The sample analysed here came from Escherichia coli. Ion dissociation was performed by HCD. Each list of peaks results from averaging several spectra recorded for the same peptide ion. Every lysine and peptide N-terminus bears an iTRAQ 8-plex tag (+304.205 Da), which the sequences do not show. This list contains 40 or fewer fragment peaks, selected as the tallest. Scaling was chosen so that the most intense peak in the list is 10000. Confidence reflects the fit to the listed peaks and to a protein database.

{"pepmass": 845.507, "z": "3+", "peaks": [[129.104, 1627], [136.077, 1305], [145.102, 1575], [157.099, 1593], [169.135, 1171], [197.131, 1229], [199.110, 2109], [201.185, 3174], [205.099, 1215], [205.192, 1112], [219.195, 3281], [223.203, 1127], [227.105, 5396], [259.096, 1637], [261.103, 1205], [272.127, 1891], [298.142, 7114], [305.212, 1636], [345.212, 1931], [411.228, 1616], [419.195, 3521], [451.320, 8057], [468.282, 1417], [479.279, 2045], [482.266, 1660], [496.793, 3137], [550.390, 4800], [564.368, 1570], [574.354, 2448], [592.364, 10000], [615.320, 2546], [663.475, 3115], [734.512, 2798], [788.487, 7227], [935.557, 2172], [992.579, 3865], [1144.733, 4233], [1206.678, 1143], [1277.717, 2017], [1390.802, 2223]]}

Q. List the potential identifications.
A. SSIPVFGVDALPEALALVK (prob. 0.99)

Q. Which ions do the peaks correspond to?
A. 129.104 is internal-GV-28, 157.099 is internal-GV, 169.135 is internal-PV-28, 197.131 is internal-PV, 199.110 is internal-PE-28, 205.099 is internal-FG, 227.105 is internal-PE, 272.127 is internal-GVD, 298.142 is internal-PEA, 305.212 is intact tag, 411.228 is internal-ALPE, 419.195 is internal-FGVD, 451.320 is y1, 479.279 is b2, 482.266 is internal-PEALA, 550.390 is y2, 564.368 is a3, 574.354 is b3-18, 592.364 is b3, 615.320 is internal-PVFGVD, 663.475 is y3, 734.512 is y4, 788.487 is b5, 935.557 is b6, 992.579 is b7, 1144.733 is y8, 1206.678 is b9, 1277.717 is b10, 1390.802 is b11